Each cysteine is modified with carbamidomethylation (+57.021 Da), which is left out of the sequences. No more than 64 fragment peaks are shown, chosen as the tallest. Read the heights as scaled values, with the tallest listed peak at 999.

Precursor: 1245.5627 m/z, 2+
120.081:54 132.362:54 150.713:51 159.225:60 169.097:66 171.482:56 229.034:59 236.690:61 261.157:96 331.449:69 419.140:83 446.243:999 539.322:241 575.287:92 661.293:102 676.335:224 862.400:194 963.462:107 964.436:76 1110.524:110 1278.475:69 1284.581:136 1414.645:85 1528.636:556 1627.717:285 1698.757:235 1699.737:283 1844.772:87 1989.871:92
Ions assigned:
* 446.24 = y4
* 575.29 = y5
* 676.34 = y6
* 862.40 = y8
* 1110.52 = y10
* 1284.58 = y12
* 1528.64 = y14
* 1627.72 = y15
* 1698.76 = y16
* 261.16 = b2
* 169.10 = internal-PA
* 419.14 = internal-DSTD
* 120.08 = imm F
Possible peptides:
1. LFDSTDLAVDESSFTGETEPAMK (confident)
Mods: none | Formula: C107H164N24O42S | Theoretical neutral mass: 2489.1156 Da | Mass error: -1.9 ppm | Intensity explained: 67% | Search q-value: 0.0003 | Protein: Calcium-transporting ATPase (LOC113497891, A0A7E5VYW5) | Precursor neutral mass: 2489.111 Da | Residues whose order the peaks leave open: L1-F2, D3-L7, D10-E11, F14-T15, G16-E17, P20-K23

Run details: Species listed for the study: Spodoptera frugiperda and Trichoplusia ni. The protein sample was treated with trypsin for digestion. The software merged each recognised isotope cluster into one peak at charge 1.